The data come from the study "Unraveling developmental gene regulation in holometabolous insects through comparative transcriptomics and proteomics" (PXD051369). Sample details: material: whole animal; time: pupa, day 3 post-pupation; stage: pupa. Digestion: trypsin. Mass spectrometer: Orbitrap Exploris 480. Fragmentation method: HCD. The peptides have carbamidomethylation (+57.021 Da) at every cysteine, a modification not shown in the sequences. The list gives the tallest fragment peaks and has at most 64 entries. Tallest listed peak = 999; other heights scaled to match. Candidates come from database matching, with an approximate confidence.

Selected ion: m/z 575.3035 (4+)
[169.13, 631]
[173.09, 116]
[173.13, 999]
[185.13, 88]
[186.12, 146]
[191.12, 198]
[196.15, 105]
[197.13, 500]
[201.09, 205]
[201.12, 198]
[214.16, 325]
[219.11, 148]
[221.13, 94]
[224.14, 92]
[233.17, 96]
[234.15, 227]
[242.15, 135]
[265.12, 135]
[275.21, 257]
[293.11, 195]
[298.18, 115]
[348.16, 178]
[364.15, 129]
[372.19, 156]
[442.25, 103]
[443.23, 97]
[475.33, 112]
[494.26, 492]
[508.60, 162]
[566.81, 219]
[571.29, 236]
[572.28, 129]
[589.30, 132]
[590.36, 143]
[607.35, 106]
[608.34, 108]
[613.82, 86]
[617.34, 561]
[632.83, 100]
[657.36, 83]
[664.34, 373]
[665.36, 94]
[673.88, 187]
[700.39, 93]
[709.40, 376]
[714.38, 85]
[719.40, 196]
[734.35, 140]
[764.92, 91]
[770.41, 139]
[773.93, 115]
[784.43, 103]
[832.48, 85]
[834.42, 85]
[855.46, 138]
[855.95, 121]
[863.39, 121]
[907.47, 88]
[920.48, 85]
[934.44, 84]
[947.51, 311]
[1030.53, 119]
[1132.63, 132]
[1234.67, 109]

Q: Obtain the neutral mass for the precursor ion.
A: Mass (neutral) 2297.185 Da, computed as (m/z − 1.00728) × 4.

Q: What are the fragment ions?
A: 173.09 = int AE-CO, 173.13 = int SI-CO, 185.13 = int AL, 186.12 = int GK, 191.12 = int FA-CO, 201.09 = int AE, 201.12 = int SI, 214.16 = a2, 219.11 = int FA, 224.14 = b2-H2O, 242.15 = b2, 265.12 = int EY-CO, 275.21 = y2, 293.11 = int EY, 348.16 = int FAE, 364.15 = int AEY, 372.19 = b3-NH3, 442.25 = b4-H2O, 443.23 = b4-NH3, 475.33 = y4, 566.81 = y10^2+, 571.29 = b5-H2O, 572.28 = b5-NH3, 589.30 = b5, 590.36 = y5, 608.34 = y11-H2O^2+, 617.34 = y11^2+, 665.36 = y12-NH3^2+, 673.88 = y12^2+, 700.39 = y13-H2O^2+, 709.40 = y13^2+, 719.40 = y6, 734.35 = b6-H2O, 764.92 = y14-H2O^2+, 773.93 = y14^2+, 832.48 = y7, 855.46 = y15^2+, 863.39 = b7-H2O, 934.44 = b8-H2O, 947.51 = y8, 1132.63 = y10

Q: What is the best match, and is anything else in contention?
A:
  QIFAEYEALTGKDIEDSIKK: almost certain, 99%